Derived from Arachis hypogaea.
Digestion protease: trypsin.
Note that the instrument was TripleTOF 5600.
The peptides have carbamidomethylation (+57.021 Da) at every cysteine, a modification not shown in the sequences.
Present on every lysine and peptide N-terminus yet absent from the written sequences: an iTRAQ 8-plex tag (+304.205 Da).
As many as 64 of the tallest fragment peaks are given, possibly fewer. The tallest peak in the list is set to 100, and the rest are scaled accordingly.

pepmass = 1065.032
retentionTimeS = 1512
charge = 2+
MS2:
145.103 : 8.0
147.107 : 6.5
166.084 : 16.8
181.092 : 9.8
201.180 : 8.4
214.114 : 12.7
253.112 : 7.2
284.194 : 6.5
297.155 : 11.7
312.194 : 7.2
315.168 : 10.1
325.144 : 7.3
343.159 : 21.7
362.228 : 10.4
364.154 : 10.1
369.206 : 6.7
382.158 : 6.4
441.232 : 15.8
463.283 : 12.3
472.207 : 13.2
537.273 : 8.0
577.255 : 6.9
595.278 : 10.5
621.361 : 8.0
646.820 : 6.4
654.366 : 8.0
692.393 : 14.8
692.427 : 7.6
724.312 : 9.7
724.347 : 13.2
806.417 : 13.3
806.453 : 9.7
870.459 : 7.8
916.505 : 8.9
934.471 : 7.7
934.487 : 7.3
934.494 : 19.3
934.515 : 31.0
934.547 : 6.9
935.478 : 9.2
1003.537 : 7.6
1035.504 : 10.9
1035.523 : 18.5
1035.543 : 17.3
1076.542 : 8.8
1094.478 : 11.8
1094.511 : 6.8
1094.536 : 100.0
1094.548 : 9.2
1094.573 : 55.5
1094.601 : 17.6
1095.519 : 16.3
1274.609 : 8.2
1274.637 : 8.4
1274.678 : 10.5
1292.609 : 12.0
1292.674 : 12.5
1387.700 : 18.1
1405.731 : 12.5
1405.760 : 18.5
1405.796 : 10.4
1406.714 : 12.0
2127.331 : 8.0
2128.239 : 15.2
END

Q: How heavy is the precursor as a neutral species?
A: 2128.049 Da; that is (m/z − 1.00728) times 2.

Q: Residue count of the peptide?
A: 18 residues in total.

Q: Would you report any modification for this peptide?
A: No modification to report.

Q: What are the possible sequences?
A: GTGTANQCPTIEGGVESF
Chance of being right: 99%

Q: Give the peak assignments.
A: 166.084 (y1); 343.159 (int(EGGV)); 362.228 (b1); 364.154 (y3-H2O); 382.158 (y3); 441.232 (int(PTIE)); 463.283 (b2); 577.255 (y6-H2O); 595.278 (y6); 621.361 (b4); 692.393 (b5); 724.312 (y7); 806.417 (b6); 934.487 (b7); 1035.504 (y10); 1094.511 (b8); 1274.609 (b10-H2O); 1292.609 (b10); 1387.700 (b11-H2O); 1405.731 (b11)